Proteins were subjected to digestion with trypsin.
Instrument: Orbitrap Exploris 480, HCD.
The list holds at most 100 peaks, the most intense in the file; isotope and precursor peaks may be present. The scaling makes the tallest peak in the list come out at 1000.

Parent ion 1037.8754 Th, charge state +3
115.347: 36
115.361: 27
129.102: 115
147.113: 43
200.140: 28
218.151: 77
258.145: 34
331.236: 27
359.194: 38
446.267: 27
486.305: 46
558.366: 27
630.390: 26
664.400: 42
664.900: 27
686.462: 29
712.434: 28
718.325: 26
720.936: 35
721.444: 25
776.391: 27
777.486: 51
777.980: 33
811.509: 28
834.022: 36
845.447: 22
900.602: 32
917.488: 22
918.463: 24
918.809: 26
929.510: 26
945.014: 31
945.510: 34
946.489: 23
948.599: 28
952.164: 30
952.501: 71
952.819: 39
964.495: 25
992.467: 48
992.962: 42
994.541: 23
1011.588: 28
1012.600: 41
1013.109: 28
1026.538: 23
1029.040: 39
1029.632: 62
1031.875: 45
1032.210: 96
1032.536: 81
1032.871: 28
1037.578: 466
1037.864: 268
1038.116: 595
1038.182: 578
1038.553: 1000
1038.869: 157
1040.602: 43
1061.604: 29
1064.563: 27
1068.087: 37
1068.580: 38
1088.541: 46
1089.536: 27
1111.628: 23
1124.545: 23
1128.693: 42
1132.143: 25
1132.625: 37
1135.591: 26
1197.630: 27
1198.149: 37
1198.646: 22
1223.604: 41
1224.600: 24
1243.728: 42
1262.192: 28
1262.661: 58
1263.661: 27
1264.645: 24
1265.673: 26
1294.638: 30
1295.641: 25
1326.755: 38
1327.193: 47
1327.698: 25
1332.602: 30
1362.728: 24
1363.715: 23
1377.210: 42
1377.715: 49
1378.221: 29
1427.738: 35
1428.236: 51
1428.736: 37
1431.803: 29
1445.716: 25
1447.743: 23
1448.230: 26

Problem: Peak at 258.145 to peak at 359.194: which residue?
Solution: The spacing comes out at 101.049. That corresponds to threonine (T), residue mass 101.048.

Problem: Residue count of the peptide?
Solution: It contains 28 residues.

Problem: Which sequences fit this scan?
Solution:
  SGITTEEMKFVAKEEGMDVETLKNLIAK (almost certain, 99%)

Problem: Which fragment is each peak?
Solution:
  147.113 y1
  218.151 y2
  331.236 y3
  558.366 y5
  686.462 y6
  900.602 y8
  1029.632 y9
  1128.693 y10
  1243.728 y11
  1431.803 y13
  845.447 y15++
  945.014 y17++
  994.541 y18++
  1068.087 y19++
  1132.143 y20++
  1197.630 y21++
  1262.192 y22++
  1377.210 y24++
  1427.738 y25++
  952.164 y25+++
  258.145 b3
  359.194 b4
  718.325 b7
  1124.545 b10
  1223.604 b11
  1294.638 b12
  776.391 b14++
  992.467 b18++
  1447.743 b26++
  129.102 y1-H2O
  200.140 y2-H2O
  1012.600 y9-NH3
  1031.875 prec-H2O+++
  1032.210 prec-NH3+++
  945.510 y17++ isotope
  952.501 y25+++ isotope
  992.962 b18++ isotope
  1032.536 prec-NH3+++ isotope
  1032.871 prec-NH3+++ 2nd isotope
  1068.580 y19++ isotope
  1224.600 b11 isotope
  1295.641 b12 isotope
  1377.715 y24++ isotope
  1378.221 y24++ 2nd isotope
  1428.236 y25++ isotope
  1428.736 y25++ 2nd isotope